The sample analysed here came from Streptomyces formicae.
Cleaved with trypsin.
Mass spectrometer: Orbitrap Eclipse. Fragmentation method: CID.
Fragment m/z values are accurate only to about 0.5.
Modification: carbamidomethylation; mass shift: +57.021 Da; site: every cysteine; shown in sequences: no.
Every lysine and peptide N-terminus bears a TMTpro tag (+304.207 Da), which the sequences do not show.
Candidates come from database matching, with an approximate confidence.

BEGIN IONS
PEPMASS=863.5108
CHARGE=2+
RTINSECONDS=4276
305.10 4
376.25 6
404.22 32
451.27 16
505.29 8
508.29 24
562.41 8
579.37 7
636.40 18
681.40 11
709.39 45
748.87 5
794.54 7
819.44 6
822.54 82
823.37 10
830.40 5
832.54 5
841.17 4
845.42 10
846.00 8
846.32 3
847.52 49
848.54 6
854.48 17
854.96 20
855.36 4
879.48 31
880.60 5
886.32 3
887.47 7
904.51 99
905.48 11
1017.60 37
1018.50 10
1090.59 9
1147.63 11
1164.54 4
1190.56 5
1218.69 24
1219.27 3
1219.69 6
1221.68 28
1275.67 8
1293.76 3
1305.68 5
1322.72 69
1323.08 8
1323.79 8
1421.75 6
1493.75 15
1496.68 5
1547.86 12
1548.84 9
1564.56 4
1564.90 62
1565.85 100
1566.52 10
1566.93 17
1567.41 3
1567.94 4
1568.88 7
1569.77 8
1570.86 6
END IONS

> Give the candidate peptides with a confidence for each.
VTGFLGPNGAGK - 99%

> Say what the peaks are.
a1 376.25
b1 404.22
y1 451.27
b2 505.29
y2 508.29
b3 562.41
y3 579.37
y4 636.40
a4 681.40
b4 709.39
a5 794.54
b5 822.54
b5 isotope 823.37
y6-NH3 830.40
y6 847.52
y6 isotope 848.54
p-H2O++ 854.48
b6 879.48
b6 isotope 880.60
y7-NH3 887.47
y7 904.51
y7 isotope 905.48
y8 1017.60
y8 isotope 1018.50
b8 1090.59
b9 1147.63
y9 1164.54
b10 1218.69
y10 1221.68
b11 1275.67
y11-NH3 1305.68
y11 1322.72

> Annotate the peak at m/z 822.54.
m/z 822.54: b5, the first 5 residues (VTGFL), charge 1+.

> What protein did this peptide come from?
Putative ABC transporter ATP-binding protein (KY5_5513c, A0A291QFQ0), residues 29 to 40; number of other genes with the same peptide: 6.